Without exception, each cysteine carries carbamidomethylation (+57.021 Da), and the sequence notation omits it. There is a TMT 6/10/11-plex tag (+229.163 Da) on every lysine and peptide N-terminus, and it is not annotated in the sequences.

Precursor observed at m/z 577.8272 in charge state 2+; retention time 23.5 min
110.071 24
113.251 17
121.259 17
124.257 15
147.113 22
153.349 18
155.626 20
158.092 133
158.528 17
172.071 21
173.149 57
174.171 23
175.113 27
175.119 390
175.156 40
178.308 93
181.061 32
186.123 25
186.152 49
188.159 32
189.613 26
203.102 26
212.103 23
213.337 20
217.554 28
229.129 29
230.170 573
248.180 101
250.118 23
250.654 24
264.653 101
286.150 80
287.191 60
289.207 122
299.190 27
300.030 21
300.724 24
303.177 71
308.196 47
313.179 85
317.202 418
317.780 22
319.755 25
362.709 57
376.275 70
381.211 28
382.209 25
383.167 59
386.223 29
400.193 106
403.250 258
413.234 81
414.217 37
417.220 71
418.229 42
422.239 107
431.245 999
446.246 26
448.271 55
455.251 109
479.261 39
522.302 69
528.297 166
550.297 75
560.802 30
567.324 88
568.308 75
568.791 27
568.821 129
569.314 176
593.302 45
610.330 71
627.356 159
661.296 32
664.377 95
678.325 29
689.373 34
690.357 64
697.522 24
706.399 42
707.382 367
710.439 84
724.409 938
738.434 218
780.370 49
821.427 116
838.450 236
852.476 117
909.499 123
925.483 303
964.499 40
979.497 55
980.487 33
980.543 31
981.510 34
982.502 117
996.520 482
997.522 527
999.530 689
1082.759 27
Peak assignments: 175.12 [y1], 303.18 [y3], 417.22 [y4], 627.36 [y6], 724.41 [y7], 362.71 [y7^2], 838.45 [y8], 317.20 [b1], 431.25 [b2], 528.30 [b3], 738.43 [b5], 852.48 [b6], 909.50 [b7], 980.54 [b8], 158.09 [y1-NH3], 229.13 [y2-NH3], 286.15 [y3-NH3], 400.19 [y4-NH3], 610.33 [y6-NH3], 707.38 [y7-NH3], 821.43 [y8-NH3], 413.23 [b2-H2O], 414.22 [b2-NH3], 289.21 [a1], 403.25 [a2], 710.44 [a5], 568.82 [prec-H2O^2], 569.31 [prec-NH3^2], 172.07 [internal NG], 212.10 [internal NP], 308.20 [internal PPL], 382.21 [internal PLNG], 422.24 [internal NPPL], 479.26 [internal PPLNG], 550.30 [internal PPLNGA], 230.17 [intact tag]
Peptide call: SNPPLNGAR - very strong
Mods: only the fixed ones; Monoisotopic mass: 1153.6407 Da; Error: -0.7 ppm; Share of listed intensity explained: 59%; Backbone bonds with an ion: 7 of 8; Protein: Aspartate aminotransferase, mitochondrial (Got2, P05202); Taxon: Mus musculus; Termini: one end was not made by the enzyme; Residues the ladder does not order: P4-L5

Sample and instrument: The biological source of the sample is Mus musculus. Jejunal tissue lysed by bead-beating, trypsin digested, TMT 6-plex labelled, C18 nanoLC 120 min gradient, Orbitrap Fusion Lumos with MS2 and MS3 (SPS) acquisition. Sample details: material: jejunal tissue. The proteins had been digested by trypsin. The fragmentation method was HCD, and the measurements were made on Orbitrap Fusion Lumos.